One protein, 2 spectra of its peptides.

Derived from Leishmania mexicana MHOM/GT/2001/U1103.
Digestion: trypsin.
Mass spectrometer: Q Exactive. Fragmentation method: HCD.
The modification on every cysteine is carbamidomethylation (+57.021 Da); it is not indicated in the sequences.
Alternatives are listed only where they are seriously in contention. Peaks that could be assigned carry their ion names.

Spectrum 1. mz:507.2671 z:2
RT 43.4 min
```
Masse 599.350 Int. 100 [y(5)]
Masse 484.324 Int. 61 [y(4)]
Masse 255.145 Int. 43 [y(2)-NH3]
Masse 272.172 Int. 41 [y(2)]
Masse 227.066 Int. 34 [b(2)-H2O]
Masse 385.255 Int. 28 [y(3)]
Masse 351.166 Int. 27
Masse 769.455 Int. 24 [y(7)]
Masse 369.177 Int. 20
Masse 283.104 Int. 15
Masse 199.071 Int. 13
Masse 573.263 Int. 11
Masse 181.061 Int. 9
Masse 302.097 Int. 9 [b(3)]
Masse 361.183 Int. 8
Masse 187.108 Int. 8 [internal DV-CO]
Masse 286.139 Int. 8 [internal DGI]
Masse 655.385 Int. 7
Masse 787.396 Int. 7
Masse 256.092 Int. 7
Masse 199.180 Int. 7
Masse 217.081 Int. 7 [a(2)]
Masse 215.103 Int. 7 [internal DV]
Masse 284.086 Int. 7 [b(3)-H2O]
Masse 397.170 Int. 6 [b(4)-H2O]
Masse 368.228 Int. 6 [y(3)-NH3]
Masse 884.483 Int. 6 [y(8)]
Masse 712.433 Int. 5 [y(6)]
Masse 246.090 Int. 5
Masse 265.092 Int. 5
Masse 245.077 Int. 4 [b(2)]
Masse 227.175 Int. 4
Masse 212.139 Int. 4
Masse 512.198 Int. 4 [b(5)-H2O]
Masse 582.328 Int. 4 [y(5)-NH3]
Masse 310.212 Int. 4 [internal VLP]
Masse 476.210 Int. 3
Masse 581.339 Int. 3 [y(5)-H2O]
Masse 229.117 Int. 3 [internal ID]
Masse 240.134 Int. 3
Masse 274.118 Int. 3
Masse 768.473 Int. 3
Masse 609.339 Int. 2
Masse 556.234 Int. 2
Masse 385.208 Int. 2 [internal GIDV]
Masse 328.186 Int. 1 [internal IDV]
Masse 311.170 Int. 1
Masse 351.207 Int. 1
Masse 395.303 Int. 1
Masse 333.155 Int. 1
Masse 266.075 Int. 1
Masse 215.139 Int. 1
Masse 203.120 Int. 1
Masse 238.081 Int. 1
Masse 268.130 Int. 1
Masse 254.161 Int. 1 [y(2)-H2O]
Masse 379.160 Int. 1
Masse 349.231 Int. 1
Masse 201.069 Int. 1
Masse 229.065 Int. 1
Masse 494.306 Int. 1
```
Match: EDGIDVLPR, high

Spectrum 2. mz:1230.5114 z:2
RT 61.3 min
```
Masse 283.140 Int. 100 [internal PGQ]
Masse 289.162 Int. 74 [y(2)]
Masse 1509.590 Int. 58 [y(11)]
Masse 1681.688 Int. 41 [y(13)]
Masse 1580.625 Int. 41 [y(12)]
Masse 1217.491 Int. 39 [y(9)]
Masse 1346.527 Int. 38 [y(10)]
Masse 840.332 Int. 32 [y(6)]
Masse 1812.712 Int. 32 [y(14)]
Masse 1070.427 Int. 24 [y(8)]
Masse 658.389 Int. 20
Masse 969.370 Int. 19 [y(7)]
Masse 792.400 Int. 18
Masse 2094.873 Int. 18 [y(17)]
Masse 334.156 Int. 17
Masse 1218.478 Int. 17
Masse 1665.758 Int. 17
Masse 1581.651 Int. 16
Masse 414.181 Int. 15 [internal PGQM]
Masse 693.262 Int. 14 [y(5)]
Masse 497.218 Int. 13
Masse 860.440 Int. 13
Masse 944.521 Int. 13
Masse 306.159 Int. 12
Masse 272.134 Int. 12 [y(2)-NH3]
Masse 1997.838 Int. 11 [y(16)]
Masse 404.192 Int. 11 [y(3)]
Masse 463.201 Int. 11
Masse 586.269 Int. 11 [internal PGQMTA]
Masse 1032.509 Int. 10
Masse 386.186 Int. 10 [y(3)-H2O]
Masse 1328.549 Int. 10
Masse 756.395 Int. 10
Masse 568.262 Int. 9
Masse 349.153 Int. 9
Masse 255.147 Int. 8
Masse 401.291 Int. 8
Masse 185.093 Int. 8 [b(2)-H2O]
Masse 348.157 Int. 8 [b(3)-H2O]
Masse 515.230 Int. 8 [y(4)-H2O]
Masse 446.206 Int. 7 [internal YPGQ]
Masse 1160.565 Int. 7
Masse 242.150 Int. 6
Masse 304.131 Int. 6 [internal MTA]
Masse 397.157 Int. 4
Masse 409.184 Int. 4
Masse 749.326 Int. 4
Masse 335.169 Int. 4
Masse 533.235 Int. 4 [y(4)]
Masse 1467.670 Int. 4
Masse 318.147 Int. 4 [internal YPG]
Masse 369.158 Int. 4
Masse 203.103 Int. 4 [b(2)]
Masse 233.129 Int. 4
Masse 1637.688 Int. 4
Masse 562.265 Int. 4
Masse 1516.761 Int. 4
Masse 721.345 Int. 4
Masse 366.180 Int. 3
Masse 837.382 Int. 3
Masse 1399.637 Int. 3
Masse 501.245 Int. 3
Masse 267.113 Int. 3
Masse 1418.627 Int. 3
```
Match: TTYPGQMTAYEFTEFCEDNR, high

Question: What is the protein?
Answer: I/6 autoantigen-like protein (LMXM_22_1460, E9AVX8).

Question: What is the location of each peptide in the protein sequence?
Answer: EDGIDVLPR (17-25), TTYPGQMTAYEFTEFCEDNR (51-70).

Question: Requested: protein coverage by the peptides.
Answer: Residue count: 29 covered of 204 total (14%).